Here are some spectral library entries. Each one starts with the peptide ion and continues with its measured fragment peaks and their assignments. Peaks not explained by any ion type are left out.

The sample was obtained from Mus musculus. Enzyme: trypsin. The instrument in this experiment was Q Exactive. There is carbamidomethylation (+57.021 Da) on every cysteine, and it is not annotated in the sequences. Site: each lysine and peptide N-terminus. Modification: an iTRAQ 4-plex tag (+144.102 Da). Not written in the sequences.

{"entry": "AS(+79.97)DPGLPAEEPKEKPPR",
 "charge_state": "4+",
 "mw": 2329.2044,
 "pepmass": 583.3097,
 "productMz": [102.055, 112.087, 141.102, 145.109, 155.081, 169.097, 173.092, 175.119, 188.150, 201.087, 213.087, 216.146, 272.172, 285.168, 298.140, 352.198, 369.225, 380.578, 400.196, 427.182, 497.248, 498.173, 499.300, 522.636, 554.270, 561.848, 570.361, 625.877, 634.881, 641.422, 652.247, 667.351, 690.398, 699.406, 734.922, 737.336, 765.331, 770.465, 783.449, 1139.718],
 "RelativeIntensity": [9, 10, 27, 16, 9, 24, 5, 28, 6, 7, 3, 7, 6, 14, 16, 5, 24, 8, 100, 9, 3, 44, 3, 25, 44, 3, 95, 21, 10, 17, 44, 7, 12, 18, 38, 7, 6, 5, 51, 15],
 "annotation": ["imm. E", "imm. R-17", "internal PA-28", "whole tag", "internal PG", "internal PA", "internal AE-28", "y1", "a1", "internal AE", "internal DP", "b1", "y2", "b2-98", "internal PAE", "y3-17", "y3", "y7^3", "b3-98", "internal PAEE", "b4-98", "b3", "internal EPK", "y11^3", "b5-98", "y7-17^2", "y7^2", "y8-18^2", "y8^2", "y4", "b5", "b6-98", "y9-18^2", "y9^2", "y10^2", "a6", "b6", "y5", "y11^2", "y7"]}
Confidence: 0.99

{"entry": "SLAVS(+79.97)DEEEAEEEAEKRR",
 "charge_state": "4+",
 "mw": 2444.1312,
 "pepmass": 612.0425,
 "productMz": [102.055, 112.087, 145.109, 157.108, 173.092, 175.119, 201.087, 231.098, 232.139, 241.081, 259.092, 302.212, 345.225, 388.268, 402.252, 416.262, 466.772, 515.332, 522.786, 531.295, 586.812, 587.308, 595.817, 603.421, 622.820, 631.334, 686.850, 695.856, 699.379, 751.372, 760.379, 815.892, 816.386, 824.897, 828.421],
 "RelativeIntensity": [100, 13, 12, 9, 4, 45, 5, 11, 17, 16, 12, 12, 27, 13, 13, 70, 21, 12, 4, 25, 5, 10, 30, 4, 14, 73, 20, 41, 40, 26, 23, 4, 7, 7, 21],
 "annotation": ["imm. E", "imm. R-17", "whole tag", "y1-18", "internal EA-28", "y1", "internal EA", "internal EE-28", "b1", "internal EE-18", "internal EE", "y3^2", "b2", "a3", "y5^2", "b3", "y6^2", "b4", "y7-17^2", "y7^2", "y8-18^2", "y8-17^2", "y8^2", "y3", "y9-17^2", "y9^2", "y10-18^2", "y10^2", "b6-98", "y11-18^2", "y11^2", "y12-18^2", "y12-17^2", "y12^2", "b7-98"]}
Confidence: 0.99

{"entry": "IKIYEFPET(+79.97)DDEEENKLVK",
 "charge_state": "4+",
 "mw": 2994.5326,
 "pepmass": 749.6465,
 "productMz": [102.055, 120.081, 136.076, 145.109, 199.108, 227.103, 265.699, 291.215, 322.241, 388.285, 390.282, 403.773, 445.309, 468.294, 503.367, 509.831, 530.389, 541.829, 574.349, 629.865, 638.873, 643.477, 696.390, 753.897, 795.418, 806.539, 859.939, 908.465, 935.579, 1054.653, 1082.644],
 "RelativeIntensity": [15, 76, 10, 36, 24, 19, 16, 100, 32, 10, 50, 29, 18, 95, 17, 11, 32, 38, 15, 13, 19, 22, 17, 16, 29, 18, 19, 28, 43, 9, 12],
 "annotation": ["imm. E", "imm. F", "imm. Y", "whole tag", "internal PE-28", "internal PE", "b2^2", "y1", "b3^2", "y4^2", "y2", "b4^2", "y5^2", "b5^2", "y3", "y6^2", "b2", "b6^2", "y7^2", "y8-18^2", "y8^2", "b3", "y9^2", "y10^2", "y11-98^2", "b4", "y12-98^2", "y13-98^2", "b5", "a6", "b6"]}
Confidence: 0.90

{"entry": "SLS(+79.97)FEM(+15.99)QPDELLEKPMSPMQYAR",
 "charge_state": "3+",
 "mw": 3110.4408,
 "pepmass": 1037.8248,
 "productMz": [101.071, 136.076, 145.109, 158.092, 175.119, 204.145, 213.087, 232.140, 245.077, 246.156, 276.102, 317.230, 342.129, 345.225, 357.159, 402.246, 409.219, 414.247, 455.214, 561.316, 676.850, 690.357, 765.372, 797.913, 837.390, 852.406, 909.976, 918.975, 965.453, 983.442, 1025.015, 1025.516, 1080.496, 1352.695, 1463.720, 1481.727],
 "RelativeIntensity": [8, 7, 30, 3, 26, 9, 17, 21, 4, 4, 3, 3, 20, 12, 3, 17, 8, 32, 8, 14, 22, 25, 20, 4, 7, 11, 5, 3, 8, 9, 11, 18, 100, 14, 3, 10],
 "annotation": ["imm. Q", "imm. Y", "whole tag", "y1-17", "y1", "a1", "internal PD", "b1", "internal DE", "y2", "internal M(+15.99)Q", "a2", "internal PDE", "b2", "internal PMQ", "internal EK", "y3", "b3-98", "internal PDEL", "b4-98", "y10^2", "b5-98", "y6", "y12^2", "b6-98", "y7", "y14-18^2", "y14^2", "b7-98", "y8", "y16^2", "y16^2 iso1", "y9", "y10", "y11-18", "y11"]}
Confidence: 0.99

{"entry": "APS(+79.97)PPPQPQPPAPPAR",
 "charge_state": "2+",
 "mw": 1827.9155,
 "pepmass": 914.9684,
 "productMz": [101.071, 112.087, 145.109, 167.118, 169.097, 175.119, 188.150, 195.113, 216.145, 226.119, 266.150, 323.171, 382.221, 420.223, 423.237, 440.262, 479.273, 548.283, 608.351, 626.844, 675.369, 688.377, 705.405, 930.516, 1155.628, 1252.681, 1349.734, 1515.804],
 "RelativeIntensity": [7, 8, 40, 4, 8, 27, 22, 4, 34, 16, 6, 17, 100, 8, 8, 24, 7, 12, 7, 32, 11, 22, 47, 57, 46, 62, 58, 17],
 "annotation": ["imm. Q", "imm. R-17", "whole tag", "internal PP-28", "internal PA", "y1", "a1", "internal PP", "b1", "internal PQ", "internal PPA", "internal PPQ", "b3-98", "internal PPPQ", "y4-17", "y4", "b4-98", "internal PPQPQ", "y6", "y12^2", "y13^2", "y7-17", "y7", "y9", "y11", "y12", "y13", "y15-98"]}
Confidence: 0.99